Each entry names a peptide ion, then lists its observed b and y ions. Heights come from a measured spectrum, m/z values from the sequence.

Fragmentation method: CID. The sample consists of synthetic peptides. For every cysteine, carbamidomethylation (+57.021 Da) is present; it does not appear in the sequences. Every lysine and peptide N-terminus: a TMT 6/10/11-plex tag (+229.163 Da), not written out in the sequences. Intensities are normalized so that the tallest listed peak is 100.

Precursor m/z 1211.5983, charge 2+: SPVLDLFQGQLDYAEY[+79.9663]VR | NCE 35
[414.255,2] "b2"; [513.323,12] "b3"; [517.217,11] "y3"
[618.768,2] "y9 2+"; [626.407,18] "b4"; [646.260,5] "y4"
[717.297,14] "y5"; [741.434,91] "b5"; [784.843,1] "y12 2+"
[841.385,3] "y13 2+"; [854.518,24] "b6"; [880.360,100] "y6"
[898.898,4] "y14 2+"; [955.440,4] "y15 2+"; [995.387,27] "y7"
[1001.587,30] "b7"; [1004.974,6] "y16 2+"; [1053.501,16] "y17 2+"
[1108.471,27] "y8"; [1129.646,49] "b8"; [1186.667,25] "b9"
[1236.530,3] "y9"; [1293.551,46] "y10"; [1314.725,15] "b10"
[1421.610,2] "y11"; [1427.810,19] "b11"; [1542.837,59] "b12"
[1568.678,20] "y12"; [1681.762,56] "y13"; [1705.900,14] "b13"
[1776.937,7] "b14"; [1796.789,12] "y14"; [1905.980,8] "b15"
[1909.873,12] "y15"

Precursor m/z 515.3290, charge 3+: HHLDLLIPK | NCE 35
[237.168,6] "y2 2+"; [293.710,1] "y3 2+"; [309.190,1] "b3 2+"
[367.229,4] "b1"; [376.276,3] "y1"; [423.245,21] "b5 2+"
[473.328,90] "y2"; [479.787,62] "b6 2+"; [504.288,1] "b2"
[536.329,100] "b7 2+"; [586.413,9] "y3"; [699.497,2] "y4"
[958.567,2] "b6"; [1071.651,1] "b7"

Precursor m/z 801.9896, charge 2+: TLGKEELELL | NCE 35
[331.218,2] "b1"; [444.302,2] "b2"; [494.316,6] "b5 2+"
[558.837,21] "b6 2+"; [615.379,21] "b7 2+"; [636.884,12] "y9 2+"
[679.900,100] "b8 2+"; [736.442,64] "b9 2+"; [745.398,10] "y6"
[858.581,1] "b4"; [1102.656,1] "y7"; [1116.667,1] "b6"
[1159.677,3] "y8"; [1229.751,1] "b7"; [1272.761,2] "y9"
[1358.793,1] "b8"

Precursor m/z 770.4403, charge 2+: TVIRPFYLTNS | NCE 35
[321.140,2] "y3"; [331.218,6] "b1"; [430.286,9] "b2"
[472.300,2] "b6 2+"; [543.370,9] "b3"; [553.832,9] "b7 2+"
[597.288,2] "y5"; [605.335,1] "y10 2+"; [610.374,16] "b8 2+"
[660.898,34] "b9 2+"; [699.471,13] "b4"; [717.919,100] "b10 2+"
[744.356,3] "y6"; [841.409,4] "y7"; [943.593,4] "b6"
[997.510,7] "y8"; [1106.656,8] "b7"; [1110.594,9] "y9"
[1209.663,12] "y10"; [1219.740,11] "b8"; [1320.788,7] "b9"